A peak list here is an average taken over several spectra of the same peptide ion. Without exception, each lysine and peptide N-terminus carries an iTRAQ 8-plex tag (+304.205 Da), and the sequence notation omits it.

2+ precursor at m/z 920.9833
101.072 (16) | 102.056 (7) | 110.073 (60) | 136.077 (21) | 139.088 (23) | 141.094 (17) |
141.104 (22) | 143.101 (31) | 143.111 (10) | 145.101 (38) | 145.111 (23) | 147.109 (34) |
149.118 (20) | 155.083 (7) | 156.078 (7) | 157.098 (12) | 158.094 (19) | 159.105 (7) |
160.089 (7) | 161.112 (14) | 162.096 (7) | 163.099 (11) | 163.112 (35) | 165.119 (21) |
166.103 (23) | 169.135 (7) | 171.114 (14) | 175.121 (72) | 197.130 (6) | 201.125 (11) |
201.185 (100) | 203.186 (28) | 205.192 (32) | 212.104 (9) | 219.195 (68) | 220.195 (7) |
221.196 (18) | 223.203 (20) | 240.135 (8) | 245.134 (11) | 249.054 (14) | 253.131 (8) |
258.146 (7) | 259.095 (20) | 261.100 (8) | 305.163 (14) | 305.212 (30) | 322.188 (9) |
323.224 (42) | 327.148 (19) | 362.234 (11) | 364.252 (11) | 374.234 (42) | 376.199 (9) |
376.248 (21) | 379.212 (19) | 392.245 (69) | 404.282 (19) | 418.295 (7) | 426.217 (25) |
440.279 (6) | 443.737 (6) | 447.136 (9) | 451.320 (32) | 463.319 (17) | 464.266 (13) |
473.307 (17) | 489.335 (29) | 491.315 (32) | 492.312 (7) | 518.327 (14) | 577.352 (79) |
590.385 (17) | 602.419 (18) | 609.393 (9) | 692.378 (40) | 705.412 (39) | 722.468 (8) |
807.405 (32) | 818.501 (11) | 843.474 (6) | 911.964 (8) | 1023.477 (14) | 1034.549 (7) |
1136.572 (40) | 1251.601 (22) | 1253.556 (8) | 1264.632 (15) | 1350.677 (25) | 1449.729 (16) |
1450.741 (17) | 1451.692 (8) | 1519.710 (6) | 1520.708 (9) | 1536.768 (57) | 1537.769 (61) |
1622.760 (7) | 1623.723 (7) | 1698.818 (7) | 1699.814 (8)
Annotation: 175.121 -> y1 +R | 322.188 -> y2 +F | 464.266 -> y4 +AA | 577.352 -> y5 +I | 692.378 -> y6 +D | 807.405 -> y7 +D | 1023.477 -> y9 +TD | 1136.572 -> y10 +L | 1251.601 -> y11 +D | 1350.677 -> y12 +V | 1449.729 -> y13 +V | 392.245 -> b1 +S | 491.315 -> b2 +V | 590.385 -> b3 +V | 705.412 -> b4 +D | 818.501 -> b5 +L | 1264.632 -> b9 | 158.094 -> y1-NH3 | 305.163 -> y2-NH3 | 376.199 -> y3-NH3 | 473.307 -> b2-H2O | 364.252 -> a1 | 463.319 -> a2 | 447.136 -> int(TDDD) | 305.212 -> cleaved tag | 492.312 -> b2 isotope | 1450.741 -> y13 isotope
Best hit: SVVDLTDDDIAAFR
ID confidence: 0.99
PTMs: only the fixed ones; Molecular formula: C73[13C]7H129N20[15N]O28; Protein's organism: Escherichia coli

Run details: The origin of the sample is Escherichia coli. The technique used to fragment the peptides was HCD.